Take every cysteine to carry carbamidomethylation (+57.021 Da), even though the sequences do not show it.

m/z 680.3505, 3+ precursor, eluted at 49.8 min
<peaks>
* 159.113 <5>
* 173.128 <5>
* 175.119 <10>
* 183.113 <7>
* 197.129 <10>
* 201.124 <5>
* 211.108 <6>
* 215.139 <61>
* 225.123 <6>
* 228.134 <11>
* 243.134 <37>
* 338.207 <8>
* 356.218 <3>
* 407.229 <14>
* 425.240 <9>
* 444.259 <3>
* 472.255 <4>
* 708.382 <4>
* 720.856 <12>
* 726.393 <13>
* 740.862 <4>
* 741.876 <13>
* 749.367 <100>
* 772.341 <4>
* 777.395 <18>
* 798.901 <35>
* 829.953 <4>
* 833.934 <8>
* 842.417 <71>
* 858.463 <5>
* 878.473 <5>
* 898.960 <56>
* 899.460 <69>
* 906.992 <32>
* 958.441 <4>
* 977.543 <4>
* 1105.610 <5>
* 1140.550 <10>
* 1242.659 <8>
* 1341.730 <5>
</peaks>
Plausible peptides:
- EILSVGGSRPAMDSFVAFR: very likely, 90%
Elemental formula: C90H143N25O27S | Calculated monoisotopic mass: 2038.0306 Da | Matched intensity: 75% | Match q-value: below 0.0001 | Protein match: oligopeptidase A (dcp, Q0KBW6) | Residues: 659-677 | Protein's organism: Cupriavidus necator | Neutral mass: 2038.030 Da
Peak identities: 175.119 y1, 726.393 y6, 1140.550 y10, 720.856 y13 2+, 749.367 y14 2+, 798.901 y15 2+, 842.417 y16 2+, 898.960 y17 2+, 243.134 b2, 356.218 b3, 708.382 y6-H2O, 225.123 b2-H2O, 338.207 b3-H2O, 425.240 b4-H2O, 215.139 a2, 173.128 internal LS-CO, 183.113 internal LS-H2O, 201.124 internal LS, 899.460 y17 2+ isotope

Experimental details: Sample species: Cupriavidus necator H16. Sample conditions: strain: H16 (DSM 428); genome: GCA_000009285.2; material: whole cells; setting: chemostat steady state; medium: minimal medium, ammonium limitation (fructose carbon source); dilution rate: 0.25 per hour. Protease for the digest: trypsin. Acquisition details: instrument Q Exactive HF, fragmentation HCD.